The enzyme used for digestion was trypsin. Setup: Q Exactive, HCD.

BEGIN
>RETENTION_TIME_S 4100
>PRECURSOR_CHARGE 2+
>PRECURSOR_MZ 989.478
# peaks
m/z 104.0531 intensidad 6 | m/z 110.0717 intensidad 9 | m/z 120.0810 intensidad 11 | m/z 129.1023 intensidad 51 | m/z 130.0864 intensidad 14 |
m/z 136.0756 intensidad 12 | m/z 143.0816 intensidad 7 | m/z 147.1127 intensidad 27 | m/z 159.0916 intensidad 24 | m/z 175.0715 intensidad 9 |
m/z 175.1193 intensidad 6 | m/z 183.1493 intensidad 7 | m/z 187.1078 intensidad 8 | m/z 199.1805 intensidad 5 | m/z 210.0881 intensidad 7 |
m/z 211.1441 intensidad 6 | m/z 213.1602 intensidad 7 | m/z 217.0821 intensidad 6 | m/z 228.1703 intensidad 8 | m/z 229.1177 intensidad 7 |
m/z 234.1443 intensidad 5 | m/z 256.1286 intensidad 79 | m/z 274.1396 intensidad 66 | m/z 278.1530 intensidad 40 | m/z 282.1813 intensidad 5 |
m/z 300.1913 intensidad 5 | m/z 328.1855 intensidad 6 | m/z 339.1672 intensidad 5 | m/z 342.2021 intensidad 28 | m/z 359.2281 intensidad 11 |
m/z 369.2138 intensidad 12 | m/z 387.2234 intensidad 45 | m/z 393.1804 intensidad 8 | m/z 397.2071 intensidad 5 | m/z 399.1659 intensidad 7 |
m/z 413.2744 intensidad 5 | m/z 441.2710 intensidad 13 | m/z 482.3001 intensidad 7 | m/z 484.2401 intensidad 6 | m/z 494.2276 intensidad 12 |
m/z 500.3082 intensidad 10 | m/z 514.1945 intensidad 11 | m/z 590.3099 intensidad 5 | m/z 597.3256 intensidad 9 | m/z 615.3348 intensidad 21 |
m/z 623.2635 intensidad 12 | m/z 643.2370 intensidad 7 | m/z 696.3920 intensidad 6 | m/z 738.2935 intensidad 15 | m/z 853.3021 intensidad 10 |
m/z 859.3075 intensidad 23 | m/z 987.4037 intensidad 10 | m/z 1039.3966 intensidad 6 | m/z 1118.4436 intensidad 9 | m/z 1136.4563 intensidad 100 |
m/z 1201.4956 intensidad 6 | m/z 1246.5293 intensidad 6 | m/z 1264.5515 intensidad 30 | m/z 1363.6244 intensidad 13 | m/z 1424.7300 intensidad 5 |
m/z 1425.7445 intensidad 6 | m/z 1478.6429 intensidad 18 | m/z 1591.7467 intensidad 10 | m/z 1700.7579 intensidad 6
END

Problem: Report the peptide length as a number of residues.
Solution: Residue count: 17.

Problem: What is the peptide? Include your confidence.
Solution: SSVLLDVKPWDDETDMK - 0.99

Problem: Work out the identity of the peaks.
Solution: imm(M) (104.0531); y1-H2O (129.1023); y1-NH3 (130.0864); y1 (147.1127); imm(W) (159.0916); b2 (175.0715); internal SV (187.1078); internal VL (213.1602); internal TD (217.0821); internal VK (228.1703); internal LD (229.1177); b3-H2O (256.1286); b3 (274.1396); y2 (278.1530); internal SVL-H2O (282.1813); internal SVL (300.1913); internal LDV (328.1855); internal LLD (342.2021); a4 (359.2281); b4-H2O (369.2138); b4 (387.2234); y3 (393.1804); internal PWD (399.1659); internal SVLL (413.2744); internal VLLD (441.2710); b5-H2O (482.3001); y4 (494.2276); b5 (500.3082); internal PWDD (514.1945); b6-H2O (597.3256); b6 (615.3348); internal PWDDE (643.2370); b7-H2O (696.3920); y6 (738.2935); y8 (1039.3966); y9-H2O (1118.4436); y9 (1136.4563); y10-H2O (1246.5293); y10 (1264.5515); y11 (1363.6244); y12 (1478.6429)

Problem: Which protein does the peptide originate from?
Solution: Probable elongation factor 1-beta (eEF1beta, O96827), residues 137 to 153.

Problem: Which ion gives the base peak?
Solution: At m/z 1136.4563 the ion is y9, which denotes the last 9 residues (PWDDETDMK), charge 1+.